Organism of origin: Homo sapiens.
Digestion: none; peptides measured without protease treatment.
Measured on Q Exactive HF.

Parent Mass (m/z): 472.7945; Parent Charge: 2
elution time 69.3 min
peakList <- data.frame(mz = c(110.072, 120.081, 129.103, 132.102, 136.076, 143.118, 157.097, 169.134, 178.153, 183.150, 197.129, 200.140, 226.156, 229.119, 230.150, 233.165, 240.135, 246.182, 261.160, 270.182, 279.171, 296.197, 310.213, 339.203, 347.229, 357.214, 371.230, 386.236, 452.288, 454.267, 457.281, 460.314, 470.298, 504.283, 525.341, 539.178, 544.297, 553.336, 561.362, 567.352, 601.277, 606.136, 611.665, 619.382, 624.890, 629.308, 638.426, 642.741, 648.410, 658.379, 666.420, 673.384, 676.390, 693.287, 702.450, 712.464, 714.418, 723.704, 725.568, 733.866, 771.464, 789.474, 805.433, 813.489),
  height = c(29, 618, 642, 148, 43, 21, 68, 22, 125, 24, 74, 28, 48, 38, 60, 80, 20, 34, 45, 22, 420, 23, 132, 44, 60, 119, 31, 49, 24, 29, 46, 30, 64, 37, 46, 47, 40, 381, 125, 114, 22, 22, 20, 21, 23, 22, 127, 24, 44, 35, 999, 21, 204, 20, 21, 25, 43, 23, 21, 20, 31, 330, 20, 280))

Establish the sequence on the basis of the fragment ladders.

Charge 2+ and m/z 472.7945 put the neutral mass of the precursor at 943.574 Da.

Reading from the N-terminal end, the b series starts at a proton (1.007):
b? 357.214: +356.207 = residues left unassigned
b? 454.267: +97.053 = P
b? 553.336: +99.069 = V
b? 666.420: +113.084 = L/I
b? 813.489: +147.069 = F
Subtract the last b ion from the whole peptide (MH+, less water): 113.08 = L/I

Reading, N- to C-terminus: [356.207]PVLFL (unresolved stretches are given as masses). L is written for L/I.

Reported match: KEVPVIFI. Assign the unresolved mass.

- KEV: calculated 356.206, observed 356.207
Its calculated mass is 943.574 Da, and the precursor gives 943.574.

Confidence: 0.98
Fragment annotation: 666.420 -> b6, 120.081 -> F immonium, 279.171 -> y2, 553.336 -> b5, 813.489 -> b7, 132.102 -> y1, 310.213 -> int PVI, 638.426 -> a6, 357.214 -> b3, 197.129 -> int VP, 230.150 -> a2, 525.341 -> a5, 457.281 -> int PVIF, 261.160 -> y2-H2O, 648.410 -> b6-H2O, 339.203 -> b3-H2O, 229.119 -> int EV, 454.267 -> b4, 296.197 -> int VPV, 169.134 -> int VP-CO, 240.135 -> b2-H2O
Likely co-fragmented peptide: GVLDTLTKV (2+), giving 157.097 -> b2, 246.182 -> y2, 270.182 -> b3, 347.229 -> y3, 460.314 -> y4, 561.362 -> y5, 676.390 -> y6, 789.474 -> y7